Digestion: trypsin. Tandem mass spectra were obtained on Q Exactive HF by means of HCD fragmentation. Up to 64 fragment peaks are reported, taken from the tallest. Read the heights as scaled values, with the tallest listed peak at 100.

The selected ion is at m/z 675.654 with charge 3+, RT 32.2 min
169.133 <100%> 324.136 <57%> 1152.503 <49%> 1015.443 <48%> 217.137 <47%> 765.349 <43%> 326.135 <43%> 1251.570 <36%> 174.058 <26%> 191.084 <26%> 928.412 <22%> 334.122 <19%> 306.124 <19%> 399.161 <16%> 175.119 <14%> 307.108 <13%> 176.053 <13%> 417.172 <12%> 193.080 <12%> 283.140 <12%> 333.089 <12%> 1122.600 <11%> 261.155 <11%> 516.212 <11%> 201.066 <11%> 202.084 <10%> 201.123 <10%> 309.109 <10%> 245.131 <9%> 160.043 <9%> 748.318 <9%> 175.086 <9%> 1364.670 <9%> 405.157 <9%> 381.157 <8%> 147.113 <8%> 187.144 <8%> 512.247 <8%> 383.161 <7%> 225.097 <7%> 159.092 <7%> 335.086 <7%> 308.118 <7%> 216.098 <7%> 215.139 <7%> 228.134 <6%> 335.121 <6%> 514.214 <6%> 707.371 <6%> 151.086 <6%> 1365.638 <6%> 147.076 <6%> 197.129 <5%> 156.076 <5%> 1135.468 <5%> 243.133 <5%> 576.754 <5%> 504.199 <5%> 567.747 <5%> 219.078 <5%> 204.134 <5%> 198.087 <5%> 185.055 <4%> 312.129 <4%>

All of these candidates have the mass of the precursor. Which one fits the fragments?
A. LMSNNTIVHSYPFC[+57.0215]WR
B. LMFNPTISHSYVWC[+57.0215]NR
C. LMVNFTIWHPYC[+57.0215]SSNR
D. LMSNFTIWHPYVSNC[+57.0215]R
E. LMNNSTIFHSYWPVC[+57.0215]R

LMSNNTIVHSYPFC[+57.0215]WR, option A. Matching the b and y ions to the spectrum gives 8 for A, 3 for B, 3 for C, 3 for D and 4 for E.

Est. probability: 0.99
Explained peaks: immonium W at 159.09 | y1 at 175.12 | a2 at 217.14 | b2 at 245.13 | y4-17^2 at 326.14 | internal PFC[+57.0215] at 405.16 | internal SNNT at 417.17 | y3-17 at 504.20 | y8-18^2 at 567.75 | y8^2 at 576.75 | y5-17 at 748.32 | y5 at 765.35 | y6 at 928.41 | y7 at 1015.44 | y8-17 at 1135.47 | y8 at 1152.50 | y9 at 1251.57